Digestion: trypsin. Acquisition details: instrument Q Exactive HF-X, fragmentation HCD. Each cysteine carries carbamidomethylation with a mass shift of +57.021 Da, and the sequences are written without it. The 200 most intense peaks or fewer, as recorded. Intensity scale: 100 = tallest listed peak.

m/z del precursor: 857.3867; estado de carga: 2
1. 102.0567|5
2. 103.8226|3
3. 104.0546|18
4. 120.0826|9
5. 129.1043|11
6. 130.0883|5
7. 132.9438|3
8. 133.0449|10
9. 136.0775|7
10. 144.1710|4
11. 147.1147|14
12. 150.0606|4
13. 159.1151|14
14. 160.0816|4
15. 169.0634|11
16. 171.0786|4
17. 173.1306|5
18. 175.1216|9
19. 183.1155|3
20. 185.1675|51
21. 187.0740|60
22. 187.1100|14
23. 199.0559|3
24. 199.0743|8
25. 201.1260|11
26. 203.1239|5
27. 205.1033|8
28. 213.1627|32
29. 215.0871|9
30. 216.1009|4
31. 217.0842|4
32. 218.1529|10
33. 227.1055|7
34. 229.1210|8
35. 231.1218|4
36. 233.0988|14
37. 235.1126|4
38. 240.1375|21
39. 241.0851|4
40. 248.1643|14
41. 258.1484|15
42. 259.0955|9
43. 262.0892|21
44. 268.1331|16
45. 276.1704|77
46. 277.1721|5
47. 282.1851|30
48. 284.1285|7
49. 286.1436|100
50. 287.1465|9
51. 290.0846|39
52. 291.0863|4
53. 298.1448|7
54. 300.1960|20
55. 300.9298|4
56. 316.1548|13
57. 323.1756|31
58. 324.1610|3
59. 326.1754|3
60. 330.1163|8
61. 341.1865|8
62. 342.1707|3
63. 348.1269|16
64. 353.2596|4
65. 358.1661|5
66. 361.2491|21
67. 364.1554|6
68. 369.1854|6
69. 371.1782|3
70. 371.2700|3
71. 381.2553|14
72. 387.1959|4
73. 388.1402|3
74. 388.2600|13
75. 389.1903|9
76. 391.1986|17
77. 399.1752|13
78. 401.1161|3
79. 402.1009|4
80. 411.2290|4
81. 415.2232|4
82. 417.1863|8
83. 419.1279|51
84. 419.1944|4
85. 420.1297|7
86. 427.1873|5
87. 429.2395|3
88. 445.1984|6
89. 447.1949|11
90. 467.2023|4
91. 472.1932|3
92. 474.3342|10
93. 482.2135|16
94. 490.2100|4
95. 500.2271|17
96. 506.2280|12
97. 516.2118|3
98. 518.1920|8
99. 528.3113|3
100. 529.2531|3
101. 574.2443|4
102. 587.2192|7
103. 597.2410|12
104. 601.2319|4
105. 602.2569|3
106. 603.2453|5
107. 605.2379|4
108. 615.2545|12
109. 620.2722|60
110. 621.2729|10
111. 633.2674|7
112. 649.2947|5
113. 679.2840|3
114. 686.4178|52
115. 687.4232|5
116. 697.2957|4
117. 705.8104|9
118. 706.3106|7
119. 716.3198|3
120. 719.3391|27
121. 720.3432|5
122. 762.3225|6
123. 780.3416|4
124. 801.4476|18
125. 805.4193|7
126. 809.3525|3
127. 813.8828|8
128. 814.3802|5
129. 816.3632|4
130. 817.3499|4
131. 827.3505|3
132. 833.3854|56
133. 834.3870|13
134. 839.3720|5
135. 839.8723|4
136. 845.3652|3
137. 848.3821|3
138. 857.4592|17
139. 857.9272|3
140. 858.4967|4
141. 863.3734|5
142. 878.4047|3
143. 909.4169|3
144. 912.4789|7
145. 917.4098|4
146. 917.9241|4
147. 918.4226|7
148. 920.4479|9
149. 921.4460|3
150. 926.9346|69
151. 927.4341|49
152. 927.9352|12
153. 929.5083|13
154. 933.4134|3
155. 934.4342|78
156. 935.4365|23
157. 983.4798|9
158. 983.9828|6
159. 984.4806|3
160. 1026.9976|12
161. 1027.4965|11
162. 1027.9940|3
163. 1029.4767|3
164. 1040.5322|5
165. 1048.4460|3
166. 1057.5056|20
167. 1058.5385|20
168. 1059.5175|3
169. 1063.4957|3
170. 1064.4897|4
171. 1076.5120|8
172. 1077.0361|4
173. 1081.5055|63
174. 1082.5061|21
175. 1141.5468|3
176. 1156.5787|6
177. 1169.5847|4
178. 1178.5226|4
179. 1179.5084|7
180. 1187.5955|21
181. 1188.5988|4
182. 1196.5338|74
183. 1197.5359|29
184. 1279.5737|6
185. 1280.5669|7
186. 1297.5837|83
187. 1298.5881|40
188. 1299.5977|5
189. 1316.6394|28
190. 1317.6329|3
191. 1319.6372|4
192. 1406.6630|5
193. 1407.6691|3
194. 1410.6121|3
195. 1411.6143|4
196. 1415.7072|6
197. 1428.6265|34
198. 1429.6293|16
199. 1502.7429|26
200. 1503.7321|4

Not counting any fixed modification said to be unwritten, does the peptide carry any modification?
No modification to report.

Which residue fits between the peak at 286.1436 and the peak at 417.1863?
The residue matching the gap of 131.0427 is methionine (M), residue mass 131.0405.

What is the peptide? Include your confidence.
EGVMTDFTNVNDDTR
Confidence: confident

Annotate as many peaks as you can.
a1: 102.0567
Imm-M: 104.0546
Imm-F: 120.0826
b2-18: 169.0634
y1: 175.1216
b2: 187.0740
internal TD-18: 199.0743
internal MT-28: 205.1033
internal MT-18: 215.0871
internal TN: 216.1009
internal TD: 217.0842
internal MT: 233.0988
a3: 258.1484
b3-18: 268.1331
y2: 276.1704
y2 13C: 277.1721
b3: 286.1436
b3 13C: 287.1465
internal MTD-18: 330.1163
internal MTD: 348.1269
internal TDF: 364.1554
a4: 389.1903
y3: 391.1986
b4-18: 399.1752
b4: 417.1863
internal VMTD: 447.1949
b5-18: 500.2271
y4: 506.2280
y5-18: 602.2569
y5-17: 603.2453
b6-18: 615.2545
y5: 620.2722
y5 13C: 621.2729
b6: 633.2674
y11^2: 649.2947
y12-18^2: 705.8104
y12-18^2 13C: 706.3106
y6: 719.3391
y6 13C: 720.3432
b7-18: 762.3225
b7: 780.3416
y7-17: 816.3632
y7: 833.3854
y7 13C: 834.3870
parent-18^2: 848.3821
b8-18: 863.3734
y8-17: 917.4098
y8: 934.4342
y8 13C: 935.4365
y9-18: 1063.4957
y9-18 13C: 1064.4897
y9: 1081.5055
y9 13C: 1082.5061
y10-18: 1178.5226
y10-17: 1179.5084
y10: 1196.5338
y10 13C: 1197.5359
y11-18: 1279.5737
y11-17: 1280.5669
y11: 1297.5837
y11 13C: 1298.5881
y11 13C2: 1299.5977
y12-18: 1410.6121
y12-18 13C: 1411.6143
y12: 1428.6265
y12 13C: 1429.6293
Probable second peptide in the scan: VISVEEEQDPDILTK, 2+, precursor 857.95. Ions: y1 147.1147, b2 213.1627, y2 248.1643, b3 300.1960, y3 361.2491, y4 474.3342, b5 528.3113, y6 686.4178, y7 801.4476, y8 929.5083, y10 1187.5955, y11 1316.6394, y12 1415.7072, y13 1502.7429